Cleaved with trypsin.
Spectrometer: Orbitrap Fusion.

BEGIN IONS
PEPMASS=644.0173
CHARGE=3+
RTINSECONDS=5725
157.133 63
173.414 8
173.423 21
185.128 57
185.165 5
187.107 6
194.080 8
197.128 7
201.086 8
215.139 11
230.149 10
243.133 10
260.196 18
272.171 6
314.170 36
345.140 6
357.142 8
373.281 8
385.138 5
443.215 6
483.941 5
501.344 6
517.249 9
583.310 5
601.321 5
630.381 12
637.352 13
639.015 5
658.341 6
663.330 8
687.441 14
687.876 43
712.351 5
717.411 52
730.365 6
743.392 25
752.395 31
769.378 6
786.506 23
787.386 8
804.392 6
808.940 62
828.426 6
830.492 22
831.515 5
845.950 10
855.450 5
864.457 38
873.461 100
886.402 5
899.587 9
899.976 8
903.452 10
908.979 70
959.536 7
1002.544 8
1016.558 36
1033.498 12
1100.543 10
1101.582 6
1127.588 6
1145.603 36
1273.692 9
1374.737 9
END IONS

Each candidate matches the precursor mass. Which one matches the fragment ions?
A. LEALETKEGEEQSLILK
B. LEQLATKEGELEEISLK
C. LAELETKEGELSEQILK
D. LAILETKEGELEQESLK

LAELETKEGELSEQILK, choice C.

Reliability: high
Ions assigned: y15++ 873.461; y16++ 908.979; a2 157.133; y14++ 808.940; b2 185.128; y6 717.411; y12++ 687.876; y15-H2O++ 864.457; b3 314.170; y10 1145.603; y9 1016.558; y13++ 752.395; y13-H2O++ 743.392; y7 830.492; y2 260.196; y11++ 637.352; y5 630.381; int EL-CO 215.139; int EL 243.133; b10 1100.543; int TK 230.149; y12 1374.737; y11 1273.692; y3 373.281; int AE 201.086; y16-H2O++ 899.976; y8 959.536; int AELE 443.215; y10-H2O 1127.588; int SEQ 345.140; y4 501.344
Probable co-eluting peptide: LKEQYQNEIVDALIKK [z=3] - y6 687.441; y7 786.506; y8 899.587; b8 1033.498